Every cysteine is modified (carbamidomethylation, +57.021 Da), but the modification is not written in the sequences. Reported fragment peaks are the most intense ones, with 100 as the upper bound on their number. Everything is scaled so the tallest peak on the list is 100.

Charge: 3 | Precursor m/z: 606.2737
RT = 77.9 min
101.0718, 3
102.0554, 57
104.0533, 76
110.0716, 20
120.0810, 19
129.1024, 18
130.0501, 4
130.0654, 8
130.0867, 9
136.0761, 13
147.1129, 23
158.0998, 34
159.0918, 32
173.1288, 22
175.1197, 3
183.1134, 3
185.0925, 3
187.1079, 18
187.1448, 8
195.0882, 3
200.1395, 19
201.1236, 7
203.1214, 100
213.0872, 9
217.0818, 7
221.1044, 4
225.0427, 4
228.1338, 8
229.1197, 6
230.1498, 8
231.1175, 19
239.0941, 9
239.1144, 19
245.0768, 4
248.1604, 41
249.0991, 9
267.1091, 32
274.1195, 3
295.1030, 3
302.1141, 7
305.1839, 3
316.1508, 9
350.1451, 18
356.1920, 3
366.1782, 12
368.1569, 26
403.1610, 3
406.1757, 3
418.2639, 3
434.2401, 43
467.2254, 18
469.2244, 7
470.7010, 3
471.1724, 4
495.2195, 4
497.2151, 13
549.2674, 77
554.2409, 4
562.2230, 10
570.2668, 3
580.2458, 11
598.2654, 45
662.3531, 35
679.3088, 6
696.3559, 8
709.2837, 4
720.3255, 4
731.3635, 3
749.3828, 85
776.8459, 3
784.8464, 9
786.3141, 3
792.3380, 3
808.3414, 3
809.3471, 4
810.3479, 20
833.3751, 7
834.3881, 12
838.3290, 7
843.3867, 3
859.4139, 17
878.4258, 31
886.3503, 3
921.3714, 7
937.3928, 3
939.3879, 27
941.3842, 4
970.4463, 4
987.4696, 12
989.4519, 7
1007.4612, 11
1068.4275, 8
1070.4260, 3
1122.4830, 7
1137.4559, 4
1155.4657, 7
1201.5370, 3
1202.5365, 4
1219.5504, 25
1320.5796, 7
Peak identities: 102.06 is E immonium, 104.05 is M immonium, 110.07 is H immonium, 129.10 is y1-H2O, 130.09 is y1-NH3, 147.11 is y1, 159.09 is W immonium, 173.13 is int(SI-CO), 183.11 is int(SI-H2O), 185.09 is int(PD-CO), 201.12 is int(SI), 203.12 is a2, 213.09 is int(PD), 217.08 is int(ES), 221.10 is int(HT-H2O), 229.12 is int(VE), 230.15 is y2-H2O, 231.12 is b2, 239.11 is int(HT), 245.08 is int(DE), 248.16 is y2, 249.10 is int(EH-H2O), 267.11 is int(EH), 274.12 is int(DW-CO), 302.11 is int(DW), 316.15 is int(SID), 350.15 is int(EHT-H2O), 366.18 is int(VEH), 368.16 is int(EHT), 403.16 is int(DWT), 434.24 is y3, 467.23 is int(VEHT), 469.22 is a4, 471.17 is int(PDEE), 497.22 is b4, 549.27 is y4, 570.27 is a5, 598.27 is b5, 662.35 is y5, 720.33 is y12-H2O++, 731.36 is y6-H2O, 749.38 is y6, 784.85 is y13-H2O++, 792.34 is b7-H2O, 810.35 is b7, 834.39 is y14-H2O++, 843.39 is y14++, 878.43 is y7, 921.37 is b8-H2O, 939.39 is b8, 989.45 is y8-H2O, 1007.46 is y8, 1068.43 is b9, 1122.48 is y9, 1137.46 is b10-H2O, 1155.47 is b10, 1201.54 is y10-H2O, 1202.54 is y10-H2O isotope, 1219.55 is y10
Possible peptides:
1. MVEHTPDEESIDWTK (confident, 99%)
Mods: none; Calculated mass: 1815.7985 Da; Precursor mass error: +0.4 ppm; Explained intensity: 79%; Bonds covered: 13 of 14; Protein: Vesicular integral-membrane protein VIP36 (LMAN2, Q12907)

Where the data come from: The sample was prepared from Homo sapiens. Experimental condition: strain: MCF7; material: cell line. Frag. method: HCD.